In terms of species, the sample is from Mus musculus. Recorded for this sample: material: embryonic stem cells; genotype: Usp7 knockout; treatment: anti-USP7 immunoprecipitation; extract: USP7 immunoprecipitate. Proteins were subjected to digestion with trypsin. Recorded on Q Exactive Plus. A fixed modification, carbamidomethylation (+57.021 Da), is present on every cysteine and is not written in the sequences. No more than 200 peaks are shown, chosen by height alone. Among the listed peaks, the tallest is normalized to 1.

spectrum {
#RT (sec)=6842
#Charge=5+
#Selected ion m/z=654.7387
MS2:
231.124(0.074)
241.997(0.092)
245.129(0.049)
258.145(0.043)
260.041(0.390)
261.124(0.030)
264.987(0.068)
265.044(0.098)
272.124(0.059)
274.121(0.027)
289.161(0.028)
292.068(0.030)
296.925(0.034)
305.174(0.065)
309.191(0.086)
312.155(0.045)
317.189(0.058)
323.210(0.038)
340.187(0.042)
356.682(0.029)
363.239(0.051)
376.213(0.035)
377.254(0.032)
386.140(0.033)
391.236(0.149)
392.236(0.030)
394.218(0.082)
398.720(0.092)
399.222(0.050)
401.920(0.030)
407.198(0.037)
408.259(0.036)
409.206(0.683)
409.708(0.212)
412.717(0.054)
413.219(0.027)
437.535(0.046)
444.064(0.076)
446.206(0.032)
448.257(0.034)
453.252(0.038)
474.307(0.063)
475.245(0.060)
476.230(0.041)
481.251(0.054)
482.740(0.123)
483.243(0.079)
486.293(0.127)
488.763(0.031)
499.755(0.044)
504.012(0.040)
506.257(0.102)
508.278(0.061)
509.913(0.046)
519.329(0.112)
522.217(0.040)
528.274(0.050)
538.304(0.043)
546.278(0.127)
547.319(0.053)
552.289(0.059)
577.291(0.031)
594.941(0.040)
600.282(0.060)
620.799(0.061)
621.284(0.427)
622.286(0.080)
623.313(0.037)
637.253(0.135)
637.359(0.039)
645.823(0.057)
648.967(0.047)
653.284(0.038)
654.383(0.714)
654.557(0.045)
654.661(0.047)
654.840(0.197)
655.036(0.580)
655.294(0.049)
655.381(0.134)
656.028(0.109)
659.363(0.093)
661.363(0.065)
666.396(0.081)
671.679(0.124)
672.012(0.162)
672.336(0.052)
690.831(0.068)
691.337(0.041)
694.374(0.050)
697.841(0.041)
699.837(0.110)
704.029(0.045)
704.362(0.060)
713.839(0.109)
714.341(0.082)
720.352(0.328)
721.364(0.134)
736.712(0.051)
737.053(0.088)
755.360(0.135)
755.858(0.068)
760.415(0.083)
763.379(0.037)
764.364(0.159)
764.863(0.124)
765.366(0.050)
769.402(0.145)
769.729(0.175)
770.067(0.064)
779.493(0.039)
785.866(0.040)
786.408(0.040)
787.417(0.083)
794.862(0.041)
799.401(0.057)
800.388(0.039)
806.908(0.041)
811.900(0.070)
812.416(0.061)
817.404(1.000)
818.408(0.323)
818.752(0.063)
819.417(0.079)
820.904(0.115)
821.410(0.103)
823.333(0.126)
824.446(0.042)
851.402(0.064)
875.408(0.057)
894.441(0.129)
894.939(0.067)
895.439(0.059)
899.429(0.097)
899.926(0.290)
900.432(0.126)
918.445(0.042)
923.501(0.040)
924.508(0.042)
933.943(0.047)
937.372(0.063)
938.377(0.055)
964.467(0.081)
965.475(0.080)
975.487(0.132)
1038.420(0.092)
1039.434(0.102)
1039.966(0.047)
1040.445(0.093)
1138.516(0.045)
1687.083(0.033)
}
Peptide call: GKHASAAASKEDSWTLFKPPPVFPVDNSSAK
Confidence: 99%
Modified residues: none
Molecular formula: C148H225N39O45
Calculated mass: 3268.6517 Da
Error: +1.7 ppm
Share of listed intensity explained: 44%
Taxon: Mus musculus
Observed mass: 3268.657 Da
Peak identities: y5 = 506.26; y6 = 621.28; y7 = 720.35; y8 = 817.40; y8++ = 409.21; y9 = 964.47; y9++ = 482.74; b4 = 394.22; b5 = 481.25; b6 = 552.29; b13++ = 620.80; b14++ = 713.84; b14+++ = 476.23; b15++ = 764.36; b15+++ = 509.91; b16++ = 820.90; b17++ = 894.44; b19+++ = 671.68; b20+++ = 704.03; b22+++ = 769.40; y8-H2O = 799.40; b3-H2O = 305.17; b4-H2O = 376.21; b9-H2O = 763.38; b15-H2O++ = 755.36; b16-H2O++ = 811.90; int(FP) = 245.13; int(KE) = 258.15; int(SW) = 274.12; int(PVD) = 312.16; int(KPP) = 323.21; int(PPPV) = 391.24; int(PPPVF) = 538.30; int(PPPV) isotope = 392.24; y8++ isotope = 409.71; y9++ isotope = 483.24; y6 isotope = 622.29; b19+++ isotope = 672.01; b20+++ isotope = 704.36; b14++ isotope = 714.34; b15-H2O++ isotope = 755.86; b15++ isotope = 764.86; b15++ 2nd isotope = 765.37; y8 isotope = 818.41; y8 2nd isotope = 819.42; b16++ isotope = 821.41; b17++ isotope = 894.94; b17++ 2nd isotope = 895.44; y9 isotope = 965.48